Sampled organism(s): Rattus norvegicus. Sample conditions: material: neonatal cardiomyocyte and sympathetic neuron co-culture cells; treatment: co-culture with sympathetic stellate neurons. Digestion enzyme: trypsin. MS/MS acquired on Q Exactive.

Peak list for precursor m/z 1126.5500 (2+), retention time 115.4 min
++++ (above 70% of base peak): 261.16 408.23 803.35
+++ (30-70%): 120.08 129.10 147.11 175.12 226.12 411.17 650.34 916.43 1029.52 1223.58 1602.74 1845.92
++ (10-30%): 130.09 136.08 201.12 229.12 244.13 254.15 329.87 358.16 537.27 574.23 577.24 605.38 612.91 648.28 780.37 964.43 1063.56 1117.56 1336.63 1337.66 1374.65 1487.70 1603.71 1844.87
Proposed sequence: C(pyrocam)LGPPSAHLLSEELDLEFNK [0.70]
Peak labels: y1 (147.11); y2 (261.16); y3 (408.23); y4 (537.27); y5 (650.34); y10 (1223.58); b4 (411.17); b8 (803.35); b9 (916.43); b10 (1029.52); b13 (1374.65); b14 (1487.70); b15 (1602.74); b17 (1844.87); y1-H2O (129.10); y1-NH3 (130.09); y2-NH3 (244.13); b6-H2O (577.24); b7-H2O (648.28); p-H2O^2+ (1117.56); LS internal (201.12); LD internal (229.12); ELD internal (358.16); imm(F) (120.08)